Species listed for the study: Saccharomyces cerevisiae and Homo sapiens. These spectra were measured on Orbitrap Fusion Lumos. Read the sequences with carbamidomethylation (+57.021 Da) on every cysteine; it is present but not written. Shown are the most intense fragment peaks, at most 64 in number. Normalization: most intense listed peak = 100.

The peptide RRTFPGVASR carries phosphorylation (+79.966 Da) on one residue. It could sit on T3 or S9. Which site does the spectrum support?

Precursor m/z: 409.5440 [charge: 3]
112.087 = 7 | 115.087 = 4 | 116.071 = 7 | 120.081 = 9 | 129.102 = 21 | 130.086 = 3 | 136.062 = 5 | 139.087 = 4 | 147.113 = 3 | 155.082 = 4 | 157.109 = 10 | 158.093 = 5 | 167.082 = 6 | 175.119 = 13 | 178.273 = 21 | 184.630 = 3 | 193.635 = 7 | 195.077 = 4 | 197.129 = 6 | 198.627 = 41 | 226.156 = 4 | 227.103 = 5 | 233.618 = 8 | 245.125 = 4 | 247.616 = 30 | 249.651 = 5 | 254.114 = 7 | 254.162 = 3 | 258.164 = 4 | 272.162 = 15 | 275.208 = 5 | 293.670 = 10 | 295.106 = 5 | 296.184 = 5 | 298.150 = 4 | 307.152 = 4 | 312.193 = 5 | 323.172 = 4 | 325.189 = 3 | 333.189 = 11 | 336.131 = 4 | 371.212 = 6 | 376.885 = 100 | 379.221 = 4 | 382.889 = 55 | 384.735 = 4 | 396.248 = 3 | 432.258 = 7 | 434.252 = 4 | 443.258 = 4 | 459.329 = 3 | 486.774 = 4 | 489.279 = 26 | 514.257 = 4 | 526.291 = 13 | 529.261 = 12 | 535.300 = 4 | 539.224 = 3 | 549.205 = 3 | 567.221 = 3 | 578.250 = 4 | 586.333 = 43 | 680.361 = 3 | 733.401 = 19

The ion evidence from y5 at 489.279, y6 at 586.333 and y7 at 733.401 matches a modified T3 and not a modification on S9. So it is T3: RRT(ph)FPGVASR.

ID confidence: very strong
Peak labels: 376.885: precursor-H3PO4+++ | 586.333: y6 | 198.627: b3-H3PO4++ | 247.616: b3++ | 489.279: y5 | 733.401: y7 | 272.162: b4-H3PO4++ | 175.119: y1 | 333.189: y3 | 293.670: y6++ | 157.109: b2++ | 120.081: imm. F | 112.087: imm. R-NH3 | 432.258: y4 | 296.184: b2-NH3 | 158.093: y1-NH3 | 434.252: b8-H3PO4++ | 155.082: PG internal | 245.125: y2-NH3 | 486.774: y9-H3PO4++ | 325.189: PGVA internal | 396.248: b3-H3PO4